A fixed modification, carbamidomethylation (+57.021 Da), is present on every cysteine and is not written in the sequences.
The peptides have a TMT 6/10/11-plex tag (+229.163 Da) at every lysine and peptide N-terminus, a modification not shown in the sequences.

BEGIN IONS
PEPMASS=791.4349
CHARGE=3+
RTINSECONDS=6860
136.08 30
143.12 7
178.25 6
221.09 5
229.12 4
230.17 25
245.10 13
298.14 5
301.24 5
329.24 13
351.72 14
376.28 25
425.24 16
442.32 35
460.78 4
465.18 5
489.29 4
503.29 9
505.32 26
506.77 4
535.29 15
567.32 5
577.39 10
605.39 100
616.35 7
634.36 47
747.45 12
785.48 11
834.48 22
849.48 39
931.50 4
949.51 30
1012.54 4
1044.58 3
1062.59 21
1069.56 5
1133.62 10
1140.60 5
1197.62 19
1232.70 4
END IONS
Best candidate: VLYPM(+15.99)YGAGIIDSIEEK
Confidence: confident, 99%
Alternatives: none close
Molecular formula: C103[13C]8H176N20[15N]2O32S
Precursor mass error: +3.3 ppm
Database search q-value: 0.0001
Species: Desulfitobacterium hafniense
Stretches of unproven order: P4-M5
Peak assignments:
| m/z | ion |
|---|---|
| 136.08 | immonium Y |
| 221.09 | internal YG |
| 229.12 | internal ID |
| 230.17 | tag ion |
| 245.10 | internal PM(+15.99) |
| 301.24 | a1 |
| 329.24 | b1 |
| 376.28 | y1 |
| 442.32 | b2 |
| 465.18 | internal PM(+15.99)YG |
| 505.32 | y2 |
| 577.39 | a3 |
| 605.39 | b3 |
| 616.35 | y3-H2O |
| 634.36 | y3 |
| 747.45 | y4 |
| 785.48 | b5-CH4SO |
| 834.48 | y5 |
| 849.48 | b5 |
| 931.50 | y6-H2O |
| 949.51 | y6 |
| 1012.54 | b6 |
| 1044.58 | y7-H2O |
| 1062.59 | y7 |
| 1069.56 | b7 |
| 1133.62 | b9-CH4SO |
| 1140.60 | b8 |
| 1197.62 | b9 |
| 1232.70 | y9 |

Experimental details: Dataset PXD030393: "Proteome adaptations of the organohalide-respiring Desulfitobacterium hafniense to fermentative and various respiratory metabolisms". Species of origin: Desulfitobacterium hafniense DCB-2. Sample details: strain: DCB-2; material: cells; extract: OFF-Gel peptide fraction; fraction: 01. Cleavage enzyme: trypsin. Which instrument and fragmentation? Orbitrap Fusion Lumos and HCD.